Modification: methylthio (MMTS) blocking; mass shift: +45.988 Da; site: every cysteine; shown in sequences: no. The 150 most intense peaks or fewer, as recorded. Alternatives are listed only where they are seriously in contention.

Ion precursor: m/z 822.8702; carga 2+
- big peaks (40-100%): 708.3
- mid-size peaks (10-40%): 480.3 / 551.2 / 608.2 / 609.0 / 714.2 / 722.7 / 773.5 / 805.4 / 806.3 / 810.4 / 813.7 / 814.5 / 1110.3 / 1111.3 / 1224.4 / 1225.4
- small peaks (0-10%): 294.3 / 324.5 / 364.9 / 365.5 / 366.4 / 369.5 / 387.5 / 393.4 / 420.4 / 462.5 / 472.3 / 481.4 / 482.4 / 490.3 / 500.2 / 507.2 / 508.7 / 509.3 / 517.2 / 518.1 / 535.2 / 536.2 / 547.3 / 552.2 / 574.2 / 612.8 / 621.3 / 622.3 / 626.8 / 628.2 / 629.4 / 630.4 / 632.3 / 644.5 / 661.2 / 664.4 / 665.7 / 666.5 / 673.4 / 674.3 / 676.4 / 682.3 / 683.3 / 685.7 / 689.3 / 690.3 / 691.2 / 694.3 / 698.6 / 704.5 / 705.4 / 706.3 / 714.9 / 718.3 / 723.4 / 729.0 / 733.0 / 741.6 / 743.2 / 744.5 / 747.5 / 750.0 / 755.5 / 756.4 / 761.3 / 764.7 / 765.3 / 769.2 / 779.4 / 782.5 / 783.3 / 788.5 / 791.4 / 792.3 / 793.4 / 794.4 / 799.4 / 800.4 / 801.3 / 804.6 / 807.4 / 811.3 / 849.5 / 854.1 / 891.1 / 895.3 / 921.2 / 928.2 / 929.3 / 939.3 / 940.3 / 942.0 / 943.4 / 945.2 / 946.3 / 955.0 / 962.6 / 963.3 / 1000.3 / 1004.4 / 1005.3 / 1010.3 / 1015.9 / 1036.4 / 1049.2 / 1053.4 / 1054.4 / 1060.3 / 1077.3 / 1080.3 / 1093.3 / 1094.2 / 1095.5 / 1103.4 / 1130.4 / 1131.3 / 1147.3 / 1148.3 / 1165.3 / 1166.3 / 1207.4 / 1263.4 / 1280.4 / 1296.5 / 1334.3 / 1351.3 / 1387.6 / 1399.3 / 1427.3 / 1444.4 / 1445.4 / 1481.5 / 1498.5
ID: VTGYNGNEQMADAFK
Chance of being right: 0.99
Molecular formula: C70H105N19O25S
Calculated mass: 1643.7250 Da
Mass error: +0.5 ppm
Explained intensity: 40%
Cleavages seen: 14 of 14
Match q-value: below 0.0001
From protein: Malate dehydrogenase (BEMITA_LOCUS7551, A0A7S5HG64)
Observed mass: 1643.726 Da
Fragment ions:
294.3	y2
480.3	y4
551.2	y5
682.3	y6
810.4	y7
939.3	y8
1053.4	y9
1110.3	y10
1224.4	y11
612.8	y11(2+)
694.3	y12(2+)
1444.4	y13
722.7	y13(2+)
773.5	y14(2+)
535.2	b5
1165.3	b11
1280.4	b12
1498.5	b14
664.4	y6-18
792.3	y7-18
1207.4	y11-17
518.1	b5-17
689.3	b7-17
945.2	b9-18
1077.3	b10-17
1148.3	b11-17
1481.5	b14-17
813.7	parent-18(2+)
481.4	y4 M+1
536.2	b5 M+1
552.2	y5 M+1
683.3	y6 M+1
811.3	y7 M+1
940.3	y8 M+1
1054.4	y9 M+1
1111.3	y10 M+1
1166.3	b11 M+1
1225.4	y11 M+1
1445.4	y13 M+1

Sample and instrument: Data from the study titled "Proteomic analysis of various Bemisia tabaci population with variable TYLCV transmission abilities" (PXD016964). Organism of origin: Bemisia tabaci. Experimental condition: material: whole adult insects; medium: cotton seedlings. The peptides result from digestion with trypsin. Measured on LTQ Orbitrap Velos. MS2 resolution: low (0.5 m/z tolerance).